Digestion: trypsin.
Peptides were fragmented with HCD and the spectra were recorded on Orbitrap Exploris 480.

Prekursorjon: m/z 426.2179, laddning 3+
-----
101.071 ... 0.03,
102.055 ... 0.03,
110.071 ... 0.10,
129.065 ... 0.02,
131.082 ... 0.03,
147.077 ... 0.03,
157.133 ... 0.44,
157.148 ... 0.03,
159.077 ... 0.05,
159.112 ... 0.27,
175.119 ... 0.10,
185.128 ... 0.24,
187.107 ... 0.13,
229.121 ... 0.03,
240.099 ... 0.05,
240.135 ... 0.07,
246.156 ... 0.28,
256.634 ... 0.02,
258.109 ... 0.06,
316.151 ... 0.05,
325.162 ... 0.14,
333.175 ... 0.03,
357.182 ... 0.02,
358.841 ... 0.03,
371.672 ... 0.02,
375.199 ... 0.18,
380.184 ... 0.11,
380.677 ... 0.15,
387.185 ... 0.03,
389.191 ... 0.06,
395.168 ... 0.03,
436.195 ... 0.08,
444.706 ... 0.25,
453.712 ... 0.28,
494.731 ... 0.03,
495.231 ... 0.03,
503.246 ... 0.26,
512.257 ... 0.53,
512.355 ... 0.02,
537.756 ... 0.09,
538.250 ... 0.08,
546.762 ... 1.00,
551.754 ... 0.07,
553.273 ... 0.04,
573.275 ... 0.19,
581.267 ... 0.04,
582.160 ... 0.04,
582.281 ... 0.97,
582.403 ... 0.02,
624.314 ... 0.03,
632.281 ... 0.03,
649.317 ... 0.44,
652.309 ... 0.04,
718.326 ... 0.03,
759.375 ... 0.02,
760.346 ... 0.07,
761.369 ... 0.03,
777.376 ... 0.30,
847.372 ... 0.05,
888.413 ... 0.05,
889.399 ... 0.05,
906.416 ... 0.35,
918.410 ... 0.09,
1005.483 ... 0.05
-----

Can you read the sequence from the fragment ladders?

Precursor m/z 426.2179, charge 3+, neutral mass 1275.632 Da.

From the C-terminus, the y series, with water plus one proton (19.018) as its origin:
y1 175.119: +156.101 = R
y2 246.156: +71.037 = A
y3 375.199: +129.043 = E
y4 512.257: +137.058 = H
y5 649.317: +137.060 = H
y6 777.376: +128.059 = Q
y7 906.416: +129.040 = E
y8 1005.483: +99.067 = V
MH+ minus the last y ion: 271.16 = residues left unassigned

So far the sequence reads {271.16}VEQHHEAR, with masses in place of the unread parts.

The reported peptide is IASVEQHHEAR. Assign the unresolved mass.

Gap 271.16 -> IAS (271.153)
Peptide mass: 1275.632 Da (calculated).

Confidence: high, 99%
Fragment ions: 175.119 y_1; 246.156 y_2; 375.199 y_3; 512.257 y_4; 256.634 y_4 2+; 649.317 y_5; 325.162 y_5 2+; 777.376 y_6; 389.191 y_6 2+; 906.416 y_7; 453.712 y_7 2+; 1005.483 y_8; 503.246 y_8 2+; 546.762 y_9 2+; 582.281 y_10 2+; 185.128 b_2; 495.231 y_4-NH3; 760.346 y_6-NH3; 380.184 y_6-H2O 2+; 380.677 y_6-NH3 2+; 888.413 y_7-H2O; 889.399 y_7-NH3; 444.706 y_7-H2O 2+; 494.731 y_8-NH3 2+; 537.756 y_9-H2O 2+; 538.250 y_9-NH3 2+; 573.275 y_10-H2O 2+; 157.133 a_2; 131.082 internal AS-CO; 159.077 internal AS; 159.112 internal SV-CO; 187.107 internal SV; 240.099 internal EQ-H2O; 258.109 internal EQ; 316.151 internal SVE; 387.185 internal ASVE; 395.168 internal EQH; 101.071 imm. Q; 102.055 imm. E; 110.071 imm. H